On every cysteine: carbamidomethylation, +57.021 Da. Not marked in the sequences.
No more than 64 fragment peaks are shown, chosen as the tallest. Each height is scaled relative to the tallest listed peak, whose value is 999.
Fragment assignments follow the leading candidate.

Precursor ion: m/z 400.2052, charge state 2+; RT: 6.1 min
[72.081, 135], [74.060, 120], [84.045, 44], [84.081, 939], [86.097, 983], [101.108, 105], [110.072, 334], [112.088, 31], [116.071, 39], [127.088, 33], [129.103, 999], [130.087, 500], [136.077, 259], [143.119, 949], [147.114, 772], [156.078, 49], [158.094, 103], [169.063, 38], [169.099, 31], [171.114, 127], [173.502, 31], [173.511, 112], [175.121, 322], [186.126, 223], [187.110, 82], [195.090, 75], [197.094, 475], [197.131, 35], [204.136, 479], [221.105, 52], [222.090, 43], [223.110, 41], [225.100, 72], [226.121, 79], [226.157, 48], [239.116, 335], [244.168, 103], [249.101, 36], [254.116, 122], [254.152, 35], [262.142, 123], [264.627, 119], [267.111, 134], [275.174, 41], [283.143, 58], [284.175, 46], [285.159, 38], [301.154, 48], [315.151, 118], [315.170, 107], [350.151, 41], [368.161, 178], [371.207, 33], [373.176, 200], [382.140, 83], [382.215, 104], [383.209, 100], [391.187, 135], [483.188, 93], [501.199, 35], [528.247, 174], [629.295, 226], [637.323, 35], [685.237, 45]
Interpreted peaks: 147.114 is y1 +K | 262.142 is y2 +D | 391.187 is y3 +E | 528.247 is y4 +H | 264.627 is y4 2+ | 629.295 is y5 +T | 315.151 is y5 2+ | 171.114 is b2 +GL | 129.103 is y1-H2O | 130.087 is y1-NH3 | 373.176 is y3-H2O | 254.152 is b3-H2O | 143.119 is a2 | 244.168 is a3 | 221.105 is TH-H2O internal | 239.116 is TH internal | 249.101 is HE-H2O internal | 267.111 is HE internal | 350.151 is THE-H2O internal | 368.161 is THE internal | 382.140 is HED internal | 483.188 is THED internal | 74.060 is imm. T | 84.045 is imm. E-H2O | 84.081 is imm. K-NH3 | 86.097 is imm. L/I | 101.108 is imm. K | 110.072 is imm. H
Call: GLTHEDK [firm, 99%]
Modified residues: none; Molecular formula: C33H54N10O13; Calculated mass: 798.3872 Da; Precursor error: +10.8 ppm; Intensity explained: 69%; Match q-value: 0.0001; Species: Saccharomyces cerevisiae; Precursor neutral mass: 798.396 Da; Stretches of unproven order: G1-L2

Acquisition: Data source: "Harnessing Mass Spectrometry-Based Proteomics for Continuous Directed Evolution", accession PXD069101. The sample under study is from Saccharomyces cerevisiae. Sample conditions: method: nano C18 LC, Orbitrap Fusion DDA, label-free. Protease for the digest: trypsin. Peptide fragmentation: HCD.